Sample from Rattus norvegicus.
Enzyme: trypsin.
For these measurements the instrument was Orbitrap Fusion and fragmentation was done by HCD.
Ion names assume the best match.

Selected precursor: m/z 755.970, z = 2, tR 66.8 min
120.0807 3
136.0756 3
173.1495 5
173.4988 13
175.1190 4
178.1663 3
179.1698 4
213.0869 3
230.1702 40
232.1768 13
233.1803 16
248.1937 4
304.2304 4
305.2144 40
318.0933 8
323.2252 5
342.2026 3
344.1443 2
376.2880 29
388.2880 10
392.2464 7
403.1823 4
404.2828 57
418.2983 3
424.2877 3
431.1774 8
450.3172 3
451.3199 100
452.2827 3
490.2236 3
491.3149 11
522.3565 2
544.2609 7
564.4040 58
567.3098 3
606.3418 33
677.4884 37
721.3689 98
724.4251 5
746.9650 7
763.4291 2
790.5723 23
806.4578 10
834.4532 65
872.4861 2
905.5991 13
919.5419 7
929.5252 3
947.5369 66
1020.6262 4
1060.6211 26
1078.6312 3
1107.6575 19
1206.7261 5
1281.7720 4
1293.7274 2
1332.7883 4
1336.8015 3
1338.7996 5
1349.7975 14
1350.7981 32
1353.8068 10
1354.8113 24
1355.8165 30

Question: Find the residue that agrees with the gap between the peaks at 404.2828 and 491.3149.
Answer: A difference of 87.0321 is observed; it matches serine (S), residue mass 87.0320.

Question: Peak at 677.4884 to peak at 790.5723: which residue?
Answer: The peaks are 113.0839 apart, matching leucine or isoleucine (L/I) with residue mass 113.0841.

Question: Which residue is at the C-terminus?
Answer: K, lysine.

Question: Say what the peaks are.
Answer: {"451.32": "y1 +K(+304.21)", "564.40": "y2 +I", "677.49": "y3 +I", "790.57": "y4 +I", "905.60": "y5 +D", "1020.63": "y6 +D", "1107.66": "y7 +S", "404.28": "b1 +(+304.21)-V", "491.31": "b2 +S", "606.34": "b3 +D", "721.37": "b4 +D", "834.45": "b5 +I", "947.54": "b6 +I", "1060.62": "b7 +I", "929.53": "b6-H2O", "376.29": "a1", "806.46": "a5", "919.54": "a6", "746.97": "precursor-H2O²⁺", "318.09": "int. SDD", "342.20": "int. DII", "344.14": "int. DDI", "431.18": "int. SDDI", "305.21": "cleaved tag"}

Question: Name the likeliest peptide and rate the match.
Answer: (+304.21)-VSDDIIIK(+304.21) (almost certain)